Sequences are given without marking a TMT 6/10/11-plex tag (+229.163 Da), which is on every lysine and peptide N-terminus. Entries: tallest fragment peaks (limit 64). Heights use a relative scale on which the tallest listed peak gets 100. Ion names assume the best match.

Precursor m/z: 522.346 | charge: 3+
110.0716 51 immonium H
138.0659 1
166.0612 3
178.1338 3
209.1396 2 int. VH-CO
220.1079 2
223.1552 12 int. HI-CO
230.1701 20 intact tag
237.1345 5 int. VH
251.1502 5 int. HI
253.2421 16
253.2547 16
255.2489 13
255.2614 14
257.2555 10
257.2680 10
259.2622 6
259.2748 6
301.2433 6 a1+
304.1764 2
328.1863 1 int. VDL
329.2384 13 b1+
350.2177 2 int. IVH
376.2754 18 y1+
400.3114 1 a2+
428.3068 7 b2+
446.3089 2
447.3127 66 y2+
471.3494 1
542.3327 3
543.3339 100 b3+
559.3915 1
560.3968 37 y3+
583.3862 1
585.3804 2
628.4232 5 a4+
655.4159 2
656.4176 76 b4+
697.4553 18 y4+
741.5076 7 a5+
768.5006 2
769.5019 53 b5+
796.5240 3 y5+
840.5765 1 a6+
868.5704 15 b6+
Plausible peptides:
- VVDLIVHIAK, high, 99%
Bond coverage: 9 of 9; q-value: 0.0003; Observed mass: 1564.016 Da; Residues whose order the peaks leave open: none

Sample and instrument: Taxonomy: Lathyrus oleraceus subsp. oleraceus. Peptides were generated by digestion with trypsin. Spectra were acquired on Q Exactive.